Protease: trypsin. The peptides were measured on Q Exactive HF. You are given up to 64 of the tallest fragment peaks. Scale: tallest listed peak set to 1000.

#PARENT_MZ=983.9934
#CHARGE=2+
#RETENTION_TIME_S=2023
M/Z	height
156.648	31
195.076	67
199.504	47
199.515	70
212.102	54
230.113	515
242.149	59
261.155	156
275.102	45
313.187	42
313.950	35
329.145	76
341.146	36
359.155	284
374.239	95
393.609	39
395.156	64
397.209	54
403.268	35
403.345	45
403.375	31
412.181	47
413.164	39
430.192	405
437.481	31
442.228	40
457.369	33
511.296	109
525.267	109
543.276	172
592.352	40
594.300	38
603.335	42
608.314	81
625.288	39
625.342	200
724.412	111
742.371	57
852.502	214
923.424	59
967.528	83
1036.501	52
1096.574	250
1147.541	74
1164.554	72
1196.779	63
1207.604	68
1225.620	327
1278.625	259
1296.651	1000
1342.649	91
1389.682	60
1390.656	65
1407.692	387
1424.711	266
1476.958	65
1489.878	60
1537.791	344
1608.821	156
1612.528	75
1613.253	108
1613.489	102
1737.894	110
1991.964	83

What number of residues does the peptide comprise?
Peptide length = 17 residues.

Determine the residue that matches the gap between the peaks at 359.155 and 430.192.
It works out to 71.037, which fits alanine (A) (residue mass 71.037).

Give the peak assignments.
mz,ion
261.155,y2 +NK
374.239,y3 +L
511.296,y4 +H
625.342,y5 +N
724.412,y6 +V
852.502,y7 +K
967.528,y8 +D
1096.574,y9 +E
1225.620,y10 +E
1296.651,y11 +A
1424.711,y12 +Q
1537.791,y13 +L
1608.821,y14 +A
230.113,b2 +TQ
359.155,b3 +E
430.192,b4 +A
543.276,b5 +L
742.371,b7 +QA
1342.649,b12
608.314,y5-NH3
1207.604,y10-H2O
1407.692,y12-NH3
212.102,b2-H2O
341.146,b3-H2O
412.181,b4-H2O
413.164,b4-NH3
525.267,b5-H2O
242.149,LQ internal
313.187,ALQ internal
329.145,QEA internal
442.228,QEAL internal

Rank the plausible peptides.
1. TQEALQAEEDKVNHLNK (confident)

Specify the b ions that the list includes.
b2, b3, b4, b5, b7 and b12.